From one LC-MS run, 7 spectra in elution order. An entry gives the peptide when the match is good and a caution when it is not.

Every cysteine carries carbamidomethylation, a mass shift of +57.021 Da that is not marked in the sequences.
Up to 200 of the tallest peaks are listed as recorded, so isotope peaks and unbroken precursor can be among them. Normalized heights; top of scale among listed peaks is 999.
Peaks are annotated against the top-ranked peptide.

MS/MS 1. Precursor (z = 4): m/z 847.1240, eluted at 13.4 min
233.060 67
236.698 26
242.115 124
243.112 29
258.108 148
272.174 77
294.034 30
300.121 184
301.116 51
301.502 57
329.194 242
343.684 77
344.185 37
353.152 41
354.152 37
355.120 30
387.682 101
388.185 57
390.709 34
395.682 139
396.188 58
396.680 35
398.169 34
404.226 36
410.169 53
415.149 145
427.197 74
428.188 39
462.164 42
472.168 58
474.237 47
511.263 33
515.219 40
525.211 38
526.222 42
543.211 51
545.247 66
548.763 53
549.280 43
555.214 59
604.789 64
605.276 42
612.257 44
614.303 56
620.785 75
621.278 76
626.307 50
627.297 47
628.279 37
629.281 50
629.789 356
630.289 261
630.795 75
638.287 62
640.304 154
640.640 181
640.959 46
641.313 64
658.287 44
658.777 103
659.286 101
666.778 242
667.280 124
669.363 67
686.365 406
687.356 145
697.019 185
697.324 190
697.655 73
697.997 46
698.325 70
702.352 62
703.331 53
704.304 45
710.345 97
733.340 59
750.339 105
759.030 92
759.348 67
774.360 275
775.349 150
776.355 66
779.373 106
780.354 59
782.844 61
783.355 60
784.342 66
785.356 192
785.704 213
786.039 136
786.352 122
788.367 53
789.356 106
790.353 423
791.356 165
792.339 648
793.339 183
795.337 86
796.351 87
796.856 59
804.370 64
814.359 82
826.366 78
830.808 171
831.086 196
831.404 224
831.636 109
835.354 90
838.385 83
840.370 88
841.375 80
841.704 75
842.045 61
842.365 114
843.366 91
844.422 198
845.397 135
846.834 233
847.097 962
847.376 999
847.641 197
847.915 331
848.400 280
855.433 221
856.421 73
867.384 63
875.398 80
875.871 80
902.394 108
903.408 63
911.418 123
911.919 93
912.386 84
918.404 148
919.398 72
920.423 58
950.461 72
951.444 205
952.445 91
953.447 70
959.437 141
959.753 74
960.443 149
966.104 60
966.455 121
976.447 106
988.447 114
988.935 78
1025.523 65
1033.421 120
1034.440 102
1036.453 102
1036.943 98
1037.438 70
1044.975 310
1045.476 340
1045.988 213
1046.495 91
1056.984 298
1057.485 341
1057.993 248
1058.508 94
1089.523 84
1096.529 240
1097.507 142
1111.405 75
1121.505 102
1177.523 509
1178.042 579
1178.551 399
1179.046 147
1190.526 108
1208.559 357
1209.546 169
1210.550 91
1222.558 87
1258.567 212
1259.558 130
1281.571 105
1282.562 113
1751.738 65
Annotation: none
Peptide matches: unassigned

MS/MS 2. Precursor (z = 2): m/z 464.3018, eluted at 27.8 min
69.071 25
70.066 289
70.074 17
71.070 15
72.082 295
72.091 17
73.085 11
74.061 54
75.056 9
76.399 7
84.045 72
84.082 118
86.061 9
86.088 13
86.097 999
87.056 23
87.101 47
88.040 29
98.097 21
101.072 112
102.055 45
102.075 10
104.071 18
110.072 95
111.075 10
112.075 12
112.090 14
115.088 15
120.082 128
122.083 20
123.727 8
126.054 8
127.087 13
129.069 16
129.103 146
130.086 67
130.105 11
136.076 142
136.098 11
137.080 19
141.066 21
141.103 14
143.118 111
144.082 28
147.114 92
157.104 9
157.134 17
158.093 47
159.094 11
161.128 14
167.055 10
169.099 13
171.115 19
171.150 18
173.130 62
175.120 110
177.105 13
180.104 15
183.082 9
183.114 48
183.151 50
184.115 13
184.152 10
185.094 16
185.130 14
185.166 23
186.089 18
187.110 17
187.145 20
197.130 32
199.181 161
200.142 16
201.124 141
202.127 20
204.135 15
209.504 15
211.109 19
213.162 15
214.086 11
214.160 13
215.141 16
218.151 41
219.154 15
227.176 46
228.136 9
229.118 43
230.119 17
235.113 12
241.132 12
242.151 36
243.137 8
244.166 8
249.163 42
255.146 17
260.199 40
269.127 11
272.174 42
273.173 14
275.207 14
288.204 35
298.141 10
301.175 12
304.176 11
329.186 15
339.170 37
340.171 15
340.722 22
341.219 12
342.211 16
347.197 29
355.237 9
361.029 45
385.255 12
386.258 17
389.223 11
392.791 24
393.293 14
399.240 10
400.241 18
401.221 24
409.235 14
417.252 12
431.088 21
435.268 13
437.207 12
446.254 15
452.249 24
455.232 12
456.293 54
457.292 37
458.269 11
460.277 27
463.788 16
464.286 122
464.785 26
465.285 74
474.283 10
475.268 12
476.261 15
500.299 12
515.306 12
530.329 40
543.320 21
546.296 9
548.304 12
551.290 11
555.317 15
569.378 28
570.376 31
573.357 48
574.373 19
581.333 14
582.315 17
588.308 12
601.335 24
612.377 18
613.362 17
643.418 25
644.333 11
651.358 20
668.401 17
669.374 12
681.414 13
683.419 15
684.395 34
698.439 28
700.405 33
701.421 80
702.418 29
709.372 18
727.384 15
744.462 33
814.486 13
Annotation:
  147.11 y1
  204.14 y2
  347.20 y3
  460.28 y4
  573.36 y5
  701.42 y6
  227.18 b2
  355.24 b3
  129.10 y1-18
  130.09 y1-17
  187.11 y2-17
  329.19 y3-18
  683.42 y6-18
  684.40 y6-17
  342.21 y6-18^2
  399.24 y7-17^2
  199.18 a2
  84.05 Imm-Q-17
  84.08 Imm-K-17
  86.10 Imm-L/I
  101.07 Imm-Q
  87.10 Imm-L/I isotope
  102.08 Imm-Q isotope
  130.11 y1-18 isotope
  702.42 y6 isotope
Peptide matches:
- IIQLIE[Methyl]GK (50%)

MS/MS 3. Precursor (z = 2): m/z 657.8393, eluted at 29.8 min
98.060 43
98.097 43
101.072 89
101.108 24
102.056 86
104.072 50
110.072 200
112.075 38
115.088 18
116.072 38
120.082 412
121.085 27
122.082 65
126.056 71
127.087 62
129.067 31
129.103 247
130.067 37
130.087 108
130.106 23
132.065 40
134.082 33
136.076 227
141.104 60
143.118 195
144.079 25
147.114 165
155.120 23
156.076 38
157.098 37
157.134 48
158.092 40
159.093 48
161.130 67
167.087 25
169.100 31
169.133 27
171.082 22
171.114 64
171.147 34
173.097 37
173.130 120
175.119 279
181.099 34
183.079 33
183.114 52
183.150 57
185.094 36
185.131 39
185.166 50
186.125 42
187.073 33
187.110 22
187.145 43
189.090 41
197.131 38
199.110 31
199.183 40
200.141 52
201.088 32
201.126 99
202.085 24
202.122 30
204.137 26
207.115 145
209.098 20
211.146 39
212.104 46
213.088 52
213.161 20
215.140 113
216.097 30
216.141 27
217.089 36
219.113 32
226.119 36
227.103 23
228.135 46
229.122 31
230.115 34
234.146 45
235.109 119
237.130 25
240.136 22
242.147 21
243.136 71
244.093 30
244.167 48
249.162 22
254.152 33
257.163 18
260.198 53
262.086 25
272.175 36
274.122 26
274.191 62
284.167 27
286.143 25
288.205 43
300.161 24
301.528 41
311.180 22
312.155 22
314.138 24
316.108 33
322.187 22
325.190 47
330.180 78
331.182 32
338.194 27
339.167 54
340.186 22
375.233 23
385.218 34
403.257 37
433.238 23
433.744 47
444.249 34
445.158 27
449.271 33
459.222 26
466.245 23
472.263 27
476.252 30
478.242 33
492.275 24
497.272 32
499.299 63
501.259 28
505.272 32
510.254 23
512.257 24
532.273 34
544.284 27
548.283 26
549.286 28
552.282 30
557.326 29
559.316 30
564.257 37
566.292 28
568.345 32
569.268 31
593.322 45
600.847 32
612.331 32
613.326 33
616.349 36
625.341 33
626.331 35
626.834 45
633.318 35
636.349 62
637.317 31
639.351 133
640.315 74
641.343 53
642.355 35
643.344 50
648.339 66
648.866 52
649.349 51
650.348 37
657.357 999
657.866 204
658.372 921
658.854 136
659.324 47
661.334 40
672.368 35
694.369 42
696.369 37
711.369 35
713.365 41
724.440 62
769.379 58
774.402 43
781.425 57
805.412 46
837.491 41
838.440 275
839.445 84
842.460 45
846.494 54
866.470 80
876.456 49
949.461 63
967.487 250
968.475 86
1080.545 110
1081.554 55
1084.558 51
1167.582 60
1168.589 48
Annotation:
  147.11 y1
  403.26 y3
  694.37 y5
  781.43 y6
  838.44 y7
  967.49 y8
  1080.55 y9
  1167.58 y10
  235.11 b2
  129.10 y1-18
  130.09 y1-17
  949.46 y8-18
  532.27 y9-17^2
  330.18 b3-18
  459.22 b4-18
  207.12 a2
  101.07 Imm-Q
  101.11 Imm-K
  102.06 Imm-E
  120.08 Imm-F
  136.08 Imm-Y
  121.09 Imm-F isotope
  130.11 y1-18 isotope
  331.18 b3-18 isotope
  839.45 y7 isotope
  1081.55 y9 isotope
  1168.59 y10 isotope
Peptide matches:
- FSIEGSYQLE[Methyl]K (85%)
PTMs: methylation on E10
Chemical formula: C60H91N13O20

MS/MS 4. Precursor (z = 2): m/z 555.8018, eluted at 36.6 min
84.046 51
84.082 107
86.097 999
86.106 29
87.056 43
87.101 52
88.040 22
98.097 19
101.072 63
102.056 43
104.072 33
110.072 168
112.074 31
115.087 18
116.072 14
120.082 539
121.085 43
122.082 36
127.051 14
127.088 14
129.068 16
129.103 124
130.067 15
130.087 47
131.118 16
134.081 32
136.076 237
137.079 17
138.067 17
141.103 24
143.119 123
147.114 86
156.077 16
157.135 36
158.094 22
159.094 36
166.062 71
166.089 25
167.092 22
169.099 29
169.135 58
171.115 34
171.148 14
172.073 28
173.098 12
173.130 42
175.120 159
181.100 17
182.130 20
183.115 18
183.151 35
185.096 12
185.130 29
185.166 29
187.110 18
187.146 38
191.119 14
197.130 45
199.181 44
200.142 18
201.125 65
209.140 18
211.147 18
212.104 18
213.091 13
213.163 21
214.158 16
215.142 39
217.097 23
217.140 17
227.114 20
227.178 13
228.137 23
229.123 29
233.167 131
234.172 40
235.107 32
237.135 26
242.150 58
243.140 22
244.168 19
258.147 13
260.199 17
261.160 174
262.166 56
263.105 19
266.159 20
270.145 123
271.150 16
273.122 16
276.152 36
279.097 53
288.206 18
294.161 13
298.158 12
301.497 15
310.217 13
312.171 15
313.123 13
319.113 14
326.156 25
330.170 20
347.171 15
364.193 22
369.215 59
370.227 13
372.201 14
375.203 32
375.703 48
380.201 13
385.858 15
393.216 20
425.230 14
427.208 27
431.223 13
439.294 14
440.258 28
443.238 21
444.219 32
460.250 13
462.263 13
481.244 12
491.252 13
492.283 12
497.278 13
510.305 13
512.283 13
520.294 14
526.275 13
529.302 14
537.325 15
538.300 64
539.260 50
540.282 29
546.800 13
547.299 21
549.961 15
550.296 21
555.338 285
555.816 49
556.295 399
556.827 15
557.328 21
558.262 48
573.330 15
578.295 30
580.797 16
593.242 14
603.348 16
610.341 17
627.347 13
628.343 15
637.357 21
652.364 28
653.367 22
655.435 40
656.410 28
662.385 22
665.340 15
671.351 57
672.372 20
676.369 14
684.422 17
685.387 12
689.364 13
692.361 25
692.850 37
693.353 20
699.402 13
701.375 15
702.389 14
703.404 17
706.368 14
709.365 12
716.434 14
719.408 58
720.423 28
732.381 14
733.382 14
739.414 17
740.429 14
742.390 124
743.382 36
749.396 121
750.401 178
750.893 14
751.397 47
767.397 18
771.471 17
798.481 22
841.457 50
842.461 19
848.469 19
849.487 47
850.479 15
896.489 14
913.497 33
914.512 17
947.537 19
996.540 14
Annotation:
  175.12 y1
  347.17 y3
  444.22 y4
  558.26 y5
  671.35 y6
  742.39 y7
  841.46 y8
  270.15 b3
  369.22 b4
  440.26 b5
  158.09 y1-17
  273.12 y2-17
  129.07 a2
  242.15 a3
  546.80 parent-18^2
  86.10 Imm-L/I
  87.06 Imm-N
  88.04 Imm-D
  87.10 Imm-L/I isotope
  271.15 b3 isotope
  842.46 y8 isotope
Peptide matches:
- [Formyl]-GALVAINPGDR (45%)

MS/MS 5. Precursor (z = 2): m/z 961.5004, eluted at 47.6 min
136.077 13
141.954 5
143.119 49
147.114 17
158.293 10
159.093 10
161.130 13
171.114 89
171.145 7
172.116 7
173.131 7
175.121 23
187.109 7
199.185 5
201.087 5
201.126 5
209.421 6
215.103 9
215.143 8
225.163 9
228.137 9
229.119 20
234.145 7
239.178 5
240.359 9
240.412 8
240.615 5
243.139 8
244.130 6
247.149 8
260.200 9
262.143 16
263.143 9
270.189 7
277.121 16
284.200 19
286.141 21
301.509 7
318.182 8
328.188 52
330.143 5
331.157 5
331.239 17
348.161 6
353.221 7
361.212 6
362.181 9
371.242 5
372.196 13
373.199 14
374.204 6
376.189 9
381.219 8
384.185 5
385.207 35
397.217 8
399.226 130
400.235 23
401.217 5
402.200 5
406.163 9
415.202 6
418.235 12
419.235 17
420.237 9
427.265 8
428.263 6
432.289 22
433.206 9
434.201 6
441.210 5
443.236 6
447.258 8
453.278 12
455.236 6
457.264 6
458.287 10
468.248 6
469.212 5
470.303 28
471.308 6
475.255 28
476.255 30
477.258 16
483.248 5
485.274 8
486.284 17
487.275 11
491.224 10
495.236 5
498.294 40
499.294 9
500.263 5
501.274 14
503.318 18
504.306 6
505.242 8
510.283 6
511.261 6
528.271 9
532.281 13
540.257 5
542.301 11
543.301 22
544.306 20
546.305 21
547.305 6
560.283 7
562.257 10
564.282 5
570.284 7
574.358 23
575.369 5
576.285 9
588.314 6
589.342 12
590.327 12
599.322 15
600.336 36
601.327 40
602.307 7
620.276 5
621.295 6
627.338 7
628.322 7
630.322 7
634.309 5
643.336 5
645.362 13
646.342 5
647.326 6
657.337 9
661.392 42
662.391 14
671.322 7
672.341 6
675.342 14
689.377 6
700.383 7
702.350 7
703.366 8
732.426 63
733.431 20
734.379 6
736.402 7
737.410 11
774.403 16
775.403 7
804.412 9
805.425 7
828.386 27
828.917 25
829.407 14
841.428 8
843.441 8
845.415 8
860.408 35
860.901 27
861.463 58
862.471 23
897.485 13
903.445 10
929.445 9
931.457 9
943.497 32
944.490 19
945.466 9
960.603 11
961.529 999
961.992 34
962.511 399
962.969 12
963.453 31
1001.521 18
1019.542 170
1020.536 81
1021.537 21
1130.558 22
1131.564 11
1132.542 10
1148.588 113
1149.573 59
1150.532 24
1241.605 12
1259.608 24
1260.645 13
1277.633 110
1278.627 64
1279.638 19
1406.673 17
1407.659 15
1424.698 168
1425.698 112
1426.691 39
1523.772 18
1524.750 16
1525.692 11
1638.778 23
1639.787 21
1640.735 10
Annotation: none
Peptide matches: no peptide assigned

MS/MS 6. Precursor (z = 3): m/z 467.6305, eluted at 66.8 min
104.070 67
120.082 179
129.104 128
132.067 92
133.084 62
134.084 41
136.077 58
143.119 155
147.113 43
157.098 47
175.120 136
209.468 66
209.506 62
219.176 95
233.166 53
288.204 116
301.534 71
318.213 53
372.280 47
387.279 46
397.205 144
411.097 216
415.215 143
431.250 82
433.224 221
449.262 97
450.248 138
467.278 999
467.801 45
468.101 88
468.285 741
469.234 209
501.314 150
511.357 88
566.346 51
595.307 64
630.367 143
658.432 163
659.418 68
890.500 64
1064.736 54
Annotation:
  175.12 y1
  288.20 y2
  387.28 y3
  501.31 y4
  630.37 y5
  890.50 y7
  566.35 y9^2
  157.10 b2
  511.36 b5
  658.43 b6
  129.10 a2
  120.08 Imm-F
Peptide matches:
- GVLK[Methyl]VFLENVIR (85%)
PTMs: methylation on K4
Chemical formula: C66H113N17O16

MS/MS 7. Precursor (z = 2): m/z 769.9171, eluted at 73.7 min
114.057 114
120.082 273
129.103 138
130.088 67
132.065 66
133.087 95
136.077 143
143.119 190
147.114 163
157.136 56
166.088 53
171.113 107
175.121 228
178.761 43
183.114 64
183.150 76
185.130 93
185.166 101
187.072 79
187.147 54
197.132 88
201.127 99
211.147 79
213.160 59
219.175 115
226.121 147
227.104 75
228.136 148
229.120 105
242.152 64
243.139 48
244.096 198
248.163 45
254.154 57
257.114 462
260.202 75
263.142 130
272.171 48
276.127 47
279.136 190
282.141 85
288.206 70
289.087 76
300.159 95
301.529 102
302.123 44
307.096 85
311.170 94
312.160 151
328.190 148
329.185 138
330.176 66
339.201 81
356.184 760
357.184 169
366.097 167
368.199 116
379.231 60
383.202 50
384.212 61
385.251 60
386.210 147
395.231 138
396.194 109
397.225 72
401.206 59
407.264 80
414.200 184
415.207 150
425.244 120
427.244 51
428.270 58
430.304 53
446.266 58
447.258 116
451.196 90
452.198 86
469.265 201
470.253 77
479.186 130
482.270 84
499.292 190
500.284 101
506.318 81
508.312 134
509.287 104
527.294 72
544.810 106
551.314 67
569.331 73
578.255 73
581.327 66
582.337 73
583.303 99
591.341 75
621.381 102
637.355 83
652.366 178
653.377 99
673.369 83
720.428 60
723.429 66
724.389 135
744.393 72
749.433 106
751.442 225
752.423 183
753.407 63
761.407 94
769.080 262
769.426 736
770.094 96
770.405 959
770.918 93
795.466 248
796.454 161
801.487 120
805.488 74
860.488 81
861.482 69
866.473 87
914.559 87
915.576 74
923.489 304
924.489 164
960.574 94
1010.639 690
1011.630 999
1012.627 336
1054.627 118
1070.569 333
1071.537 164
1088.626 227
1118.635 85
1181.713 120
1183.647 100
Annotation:
  147.11 y1
  248.16 y2
  395.23 y3
  508.31 y4
  637.36 y5
  724.39 y6
  866.47 y8
  923.49 y9
  1070.57 y10
  1183.65 y11
  257.11 b2
  356.18 b3
  469.27 b4
  673.37 b6
  744.39 b7
  129.10 y1-18
  130.09 y1-17
  229.12 a2
  328.19 a3
  761.41 parent-17^2
  401.21 int. ASEL
  120.08 Imm-F
  357.18 b3 isotope
  924.49 y9 isotope
Peptide matches:
- [Formyl]-EVVIFGAASELFTK (90%)
PTMs: formylation on the N-terminus
Chemical formula: C72H111N15O22

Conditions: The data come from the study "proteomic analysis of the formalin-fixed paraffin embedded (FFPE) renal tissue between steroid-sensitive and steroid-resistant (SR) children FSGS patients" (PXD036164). This one is from Homo sapiens. Sample conditions: material: kidney biopsy, formalin-fixed paraffin-embedded; clinical group: focal segmental glomerulosclerosis (children). Protease for the digest: trypsin. MS2 spectra: HCD, acquired on Q Exactive HF.